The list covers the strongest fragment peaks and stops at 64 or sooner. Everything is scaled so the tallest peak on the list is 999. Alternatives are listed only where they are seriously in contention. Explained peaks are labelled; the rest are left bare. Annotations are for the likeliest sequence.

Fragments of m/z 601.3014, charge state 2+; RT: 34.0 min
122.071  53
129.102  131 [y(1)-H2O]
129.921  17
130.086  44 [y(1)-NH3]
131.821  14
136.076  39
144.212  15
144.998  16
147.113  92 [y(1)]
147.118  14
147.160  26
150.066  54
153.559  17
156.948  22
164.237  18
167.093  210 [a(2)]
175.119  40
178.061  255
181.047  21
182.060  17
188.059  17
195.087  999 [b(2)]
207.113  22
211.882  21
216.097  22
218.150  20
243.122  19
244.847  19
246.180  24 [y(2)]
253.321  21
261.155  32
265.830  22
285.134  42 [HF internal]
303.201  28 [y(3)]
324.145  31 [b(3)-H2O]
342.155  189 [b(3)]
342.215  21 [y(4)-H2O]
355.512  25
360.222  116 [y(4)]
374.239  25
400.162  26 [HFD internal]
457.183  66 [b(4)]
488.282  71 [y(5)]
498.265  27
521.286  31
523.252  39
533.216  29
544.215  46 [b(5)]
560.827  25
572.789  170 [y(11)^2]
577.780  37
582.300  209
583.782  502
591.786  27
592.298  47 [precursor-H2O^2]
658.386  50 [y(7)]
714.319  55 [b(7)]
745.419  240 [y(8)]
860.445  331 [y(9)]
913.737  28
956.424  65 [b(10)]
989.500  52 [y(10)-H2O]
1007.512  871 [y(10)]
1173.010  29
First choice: GHFDSGLQGGVK
ID confidence: very high, 99%
Mods: none
Theoretical neutral mass: 1200.5887 Da
Backbone bonds with an ion: 10 of 11
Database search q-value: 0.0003
Protein match: Succinate--CoA ligase [ADP-forming] subunit beta, mitochondrial (LSC2, A0A1D8PTB5)
Protein positions: 76-87
Species: Candida albicans
Order not fixed by the main ion series: G6-L7

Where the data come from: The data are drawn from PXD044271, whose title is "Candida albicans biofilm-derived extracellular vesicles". The biological source of the sample is Candida albicans. Proteomic identification of proteins carried by extracellular vesicles isolated from 48-h biofilms of Candida albicans, used to study the vesicles' roles in caspofungin tolerance, biofilm detachment and proteolytic activity. The deposited run covers vesicles from strain SC5314. Experimental condition: strain: SC5314; material: biofilm-derived extracellular vesicles; medium: RPMI 1640 with HEPES; time: 48 h biofilm growth. Digestion enzyme: trypsin. Spectra from Q Exactive HF.